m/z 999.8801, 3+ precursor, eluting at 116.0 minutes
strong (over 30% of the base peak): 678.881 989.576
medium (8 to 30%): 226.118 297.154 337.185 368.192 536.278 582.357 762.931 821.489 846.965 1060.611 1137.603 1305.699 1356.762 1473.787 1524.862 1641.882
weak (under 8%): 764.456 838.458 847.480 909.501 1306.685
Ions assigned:
ion	m/z
y(6)	582.357
y(9) +PAA	821.489
y(11) +PA	989.576
y(12) +A	1060.611
y(15) +PQA	1356.762
y(15)++	678.881
y(17) +PA	1524.862
y(17)++	762.931
y(19)++ +PA	846.965
b(8)	838.458
b(11) +EVA	1137.603
b(13) +PA	1305.699
b(15) +PA	1473.787
b(17) +PA	1641.882
int(PQ)	226.118
int(APQ)	297.154
int(APAP)	337.185
int(APQA)	368.192
int(PAPQAA)	536.278
Best candidate: VEPIAKAEEVAPAPAPAPQAAPAPAAPAPVAK
ID confidence: 90%
Other contenders: none
Error: -5.0 ppm
Intensity explained: 96%
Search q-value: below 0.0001
Protein: Tryptophan 2-monooxygenase (PP_4983, Q88D45)
Position in protein: 537-568
Species: Pseudomonas putida

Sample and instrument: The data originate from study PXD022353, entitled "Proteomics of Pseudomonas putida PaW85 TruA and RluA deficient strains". The sample was obtained from Pseudomonas putida KT2440. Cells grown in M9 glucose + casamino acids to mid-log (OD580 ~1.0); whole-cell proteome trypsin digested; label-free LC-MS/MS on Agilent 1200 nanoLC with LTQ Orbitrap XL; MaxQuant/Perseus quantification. Conditions of this sample: strain: PaW85 (KT2440 isogenic); material: whole cells; genotype: rluA deletion; medium: M9 glucose + casamino acids; time: mid-log phase. Digest: trypsin. Instrument: LTQ Orbitrap XL.